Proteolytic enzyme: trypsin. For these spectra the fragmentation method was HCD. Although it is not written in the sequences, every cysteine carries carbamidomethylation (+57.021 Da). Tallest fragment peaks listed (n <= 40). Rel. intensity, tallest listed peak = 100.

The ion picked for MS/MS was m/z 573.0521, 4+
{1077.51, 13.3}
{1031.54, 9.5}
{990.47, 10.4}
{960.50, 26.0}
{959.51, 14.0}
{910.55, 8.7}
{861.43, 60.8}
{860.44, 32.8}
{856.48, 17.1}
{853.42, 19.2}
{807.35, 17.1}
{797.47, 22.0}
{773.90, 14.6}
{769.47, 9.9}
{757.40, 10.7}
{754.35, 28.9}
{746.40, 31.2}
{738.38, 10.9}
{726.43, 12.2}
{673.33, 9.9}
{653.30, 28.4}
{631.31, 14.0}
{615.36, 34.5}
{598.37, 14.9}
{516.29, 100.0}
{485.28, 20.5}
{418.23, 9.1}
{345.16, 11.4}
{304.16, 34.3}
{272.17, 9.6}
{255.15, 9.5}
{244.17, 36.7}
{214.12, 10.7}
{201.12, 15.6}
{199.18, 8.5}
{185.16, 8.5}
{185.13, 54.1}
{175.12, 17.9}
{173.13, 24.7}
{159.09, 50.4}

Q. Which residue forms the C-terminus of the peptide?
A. Arginine, symbol R.

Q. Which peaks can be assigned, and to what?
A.
| m/z | ion |
|---|---|
| 175.12 | y1 |
| 304.16 | y2 |
| 653.30 | y5 |
| 754.35 | y6 |
| 853.42 | y7 |
| 990.47 | y8 |
| 1077.51 | y9 |
| 631.31 | y11++ |
| 738.38 | y13++ |
| 773.90 | y14++ |
| 201.12 | b2 |
| 173.13 | a2 |

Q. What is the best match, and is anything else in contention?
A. LSLQDSVATLALSHVTPHDER [99%]